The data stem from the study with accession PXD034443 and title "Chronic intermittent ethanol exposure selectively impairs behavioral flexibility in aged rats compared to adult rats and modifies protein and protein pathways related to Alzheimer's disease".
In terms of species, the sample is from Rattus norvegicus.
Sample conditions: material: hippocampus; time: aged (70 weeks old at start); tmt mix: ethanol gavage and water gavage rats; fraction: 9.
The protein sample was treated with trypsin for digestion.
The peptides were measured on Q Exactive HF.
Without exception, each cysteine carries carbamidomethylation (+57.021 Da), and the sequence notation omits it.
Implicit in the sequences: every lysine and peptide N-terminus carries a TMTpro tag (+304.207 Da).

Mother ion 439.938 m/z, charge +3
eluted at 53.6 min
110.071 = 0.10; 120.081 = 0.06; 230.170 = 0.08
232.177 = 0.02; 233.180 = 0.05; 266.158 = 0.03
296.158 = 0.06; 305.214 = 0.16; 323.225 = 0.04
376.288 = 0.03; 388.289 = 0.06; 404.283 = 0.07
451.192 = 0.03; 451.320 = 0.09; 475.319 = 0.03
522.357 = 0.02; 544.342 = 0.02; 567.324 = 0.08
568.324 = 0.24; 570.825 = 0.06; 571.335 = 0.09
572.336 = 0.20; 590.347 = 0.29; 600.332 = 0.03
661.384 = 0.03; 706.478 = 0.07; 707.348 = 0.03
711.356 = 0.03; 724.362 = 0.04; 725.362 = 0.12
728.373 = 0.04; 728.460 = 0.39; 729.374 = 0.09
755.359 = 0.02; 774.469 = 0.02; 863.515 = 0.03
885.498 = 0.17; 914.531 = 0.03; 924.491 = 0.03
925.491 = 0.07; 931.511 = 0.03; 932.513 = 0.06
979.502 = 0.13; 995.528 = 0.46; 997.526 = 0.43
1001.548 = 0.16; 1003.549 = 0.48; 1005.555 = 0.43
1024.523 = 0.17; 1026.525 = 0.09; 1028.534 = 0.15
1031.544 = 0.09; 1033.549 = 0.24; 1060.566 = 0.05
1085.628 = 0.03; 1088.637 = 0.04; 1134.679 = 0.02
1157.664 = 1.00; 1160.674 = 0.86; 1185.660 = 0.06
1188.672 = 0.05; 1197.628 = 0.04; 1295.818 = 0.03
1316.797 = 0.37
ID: unknown
Measured neutral mass: 1316.792 Da